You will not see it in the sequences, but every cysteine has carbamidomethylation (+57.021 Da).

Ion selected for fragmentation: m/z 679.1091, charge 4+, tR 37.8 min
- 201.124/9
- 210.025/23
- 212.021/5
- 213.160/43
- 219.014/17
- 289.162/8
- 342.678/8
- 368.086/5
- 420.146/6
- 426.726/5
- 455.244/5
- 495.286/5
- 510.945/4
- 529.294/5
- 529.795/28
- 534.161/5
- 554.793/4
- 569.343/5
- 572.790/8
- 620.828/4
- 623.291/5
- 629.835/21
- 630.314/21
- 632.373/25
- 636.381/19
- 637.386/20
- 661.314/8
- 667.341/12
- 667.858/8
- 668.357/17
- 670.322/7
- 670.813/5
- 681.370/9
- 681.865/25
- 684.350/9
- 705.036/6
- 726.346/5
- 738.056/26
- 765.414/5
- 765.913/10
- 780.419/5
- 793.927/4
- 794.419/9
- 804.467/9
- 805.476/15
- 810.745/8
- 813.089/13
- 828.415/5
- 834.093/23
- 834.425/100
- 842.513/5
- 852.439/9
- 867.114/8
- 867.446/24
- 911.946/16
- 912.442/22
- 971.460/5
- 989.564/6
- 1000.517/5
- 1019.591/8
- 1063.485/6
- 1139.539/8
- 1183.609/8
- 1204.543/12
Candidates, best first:
- IVAERPGTNSTGPAPM[Oxidation]APPRAPGPLS[Formyl]K | less likely
- IVAERPGTNSTGPAPMAPPRAP[Oxidation]GPLS[Formyl]K | less likely
The fragments leave the site open.
Neutral mass: 2712.407 Da
Assignments for the leading candidate: [(529.294, "y5"), (681.865, "y13^2"), (765.913, "y15^2"), (510.945, "y15^3"), (794.419, "y16^2"), (810.745, "y24^3"), (834.425, "y25^3"), (867.446, "y26^3"), (213.160, "b2"), (569.343, "b5"), (1183.609, "b12"), (455.244, "y4-NH3"), (554.793, "b11-H2O^2"), (667.341, "b14-H2O^2"), (1000.517, "b20-NH3^2")]

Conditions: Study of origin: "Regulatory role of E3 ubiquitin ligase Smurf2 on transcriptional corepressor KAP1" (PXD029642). Taxonomy: Homo sapiens. The study asks how the E3 ubiquitin ligase SMURF2 binds, ubiquitinates and regulates the transcriptional corepressor KAP1. FLAG-KAP1 was co-expressed in HEK293T cells with wild-type SMURF2, catalytically inactive SMURF2 (CG) or an empty MYC vector. FLAG-KAP1 complexes were immunoprecipitated and analysed by mass spectrometry to define the KAP1 interactome and its ubiquitination. The sample: strain: HEK293T; material: cells; genotype: FLAG-KAP1 overexpression. The digest was prepared with trypsin. Note that the data were acquired on Q Exactive with HCD fragmentation.